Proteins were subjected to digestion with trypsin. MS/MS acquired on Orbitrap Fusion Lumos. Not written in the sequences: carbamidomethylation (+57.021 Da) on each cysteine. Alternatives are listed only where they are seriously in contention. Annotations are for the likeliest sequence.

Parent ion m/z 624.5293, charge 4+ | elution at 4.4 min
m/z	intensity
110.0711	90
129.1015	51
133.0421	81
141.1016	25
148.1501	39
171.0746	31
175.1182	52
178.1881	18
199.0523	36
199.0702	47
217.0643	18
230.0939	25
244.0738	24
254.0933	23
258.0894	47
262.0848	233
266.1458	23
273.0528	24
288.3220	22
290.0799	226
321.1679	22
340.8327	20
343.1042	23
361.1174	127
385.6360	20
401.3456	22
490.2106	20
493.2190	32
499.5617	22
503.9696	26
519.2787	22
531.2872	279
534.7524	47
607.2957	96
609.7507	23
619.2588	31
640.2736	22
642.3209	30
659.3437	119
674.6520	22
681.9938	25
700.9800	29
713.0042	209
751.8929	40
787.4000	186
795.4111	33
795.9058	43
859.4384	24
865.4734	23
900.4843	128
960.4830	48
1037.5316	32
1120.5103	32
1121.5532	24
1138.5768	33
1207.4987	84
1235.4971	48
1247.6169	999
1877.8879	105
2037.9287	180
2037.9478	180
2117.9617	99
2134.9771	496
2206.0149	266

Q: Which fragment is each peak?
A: 110.0711 immonium H, 133.0421 a1, 175.1182 y1, 230.0939 int(PC-CO), 258.0894 int(PC), 262.0848 a2, 266.1458 y5++, 290.0799 b2, 321.1679 y6-H2O++, 343.1042 b3-H2O, 361.1174 b3, 519.2787 y9++, 531.2872 y5, 642.3209 y6-NH3, 659.3437 y6, 751.8929 y13++, 787.4000 y7, 795.4111 y14++, 795.9058 y14++ M+1, 859.4384 y15++, 900.4843 y8, 1037.5316 y9, 1121.5532 y10-NH3, 1138.5768 y10, 1877.8879 y16, 2037.9287 y17, 2117.9617 y18-NH3, 2134.9771 y18, 2206.0149 y19

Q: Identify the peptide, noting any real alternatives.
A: CEAPCCQSHVQTHLQQPSTAR
Reliability: firm